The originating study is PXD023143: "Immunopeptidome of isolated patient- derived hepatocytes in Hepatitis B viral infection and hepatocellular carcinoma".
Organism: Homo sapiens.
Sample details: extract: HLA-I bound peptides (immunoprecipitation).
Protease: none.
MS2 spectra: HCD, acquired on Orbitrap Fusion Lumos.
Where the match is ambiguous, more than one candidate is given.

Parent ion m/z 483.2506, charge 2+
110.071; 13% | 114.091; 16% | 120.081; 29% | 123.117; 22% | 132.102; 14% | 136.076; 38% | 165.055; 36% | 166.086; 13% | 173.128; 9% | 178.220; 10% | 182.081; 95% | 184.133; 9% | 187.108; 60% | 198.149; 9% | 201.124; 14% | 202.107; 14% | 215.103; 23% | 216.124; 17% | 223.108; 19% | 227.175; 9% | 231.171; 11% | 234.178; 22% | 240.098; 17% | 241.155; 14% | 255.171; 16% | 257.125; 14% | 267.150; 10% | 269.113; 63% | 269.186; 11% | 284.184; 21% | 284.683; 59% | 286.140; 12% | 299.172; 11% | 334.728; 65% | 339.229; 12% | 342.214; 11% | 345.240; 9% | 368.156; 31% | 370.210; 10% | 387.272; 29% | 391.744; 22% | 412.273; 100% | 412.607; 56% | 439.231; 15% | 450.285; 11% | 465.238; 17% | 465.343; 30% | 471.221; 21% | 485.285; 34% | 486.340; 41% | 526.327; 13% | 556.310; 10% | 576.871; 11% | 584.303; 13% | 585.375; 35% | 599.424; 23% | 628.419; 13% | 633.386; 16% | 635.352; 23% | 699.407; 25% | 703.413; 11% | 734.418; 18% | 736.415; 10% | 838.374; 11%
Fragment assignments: 182.081 = y1 +Y; 269.113 = y2 +S; 215.103 = b2 +DV; 286.140 = b3 +A; 471.221 = b5 +QG; 584.303 = b6 +I; 187.108 = a2; 556.310 = a6; 257.125 = int(AQG); 299.172 = int(VAQ); 370.210 = int(AQGI); 136.076 = imm(Y)
ID: DVAQGILSY
Probability: 99%
Mods: none
Error: +0.1 ppm
Share of listed intensity explained: 25%
Bonds covered: 6 of 8
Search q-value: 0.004
Protein match: Granzyme H (GZMH, P20718)
Location: 210-218
Species: Homo sapiens
Stretches of unproven order: D1-V2, Q4-G5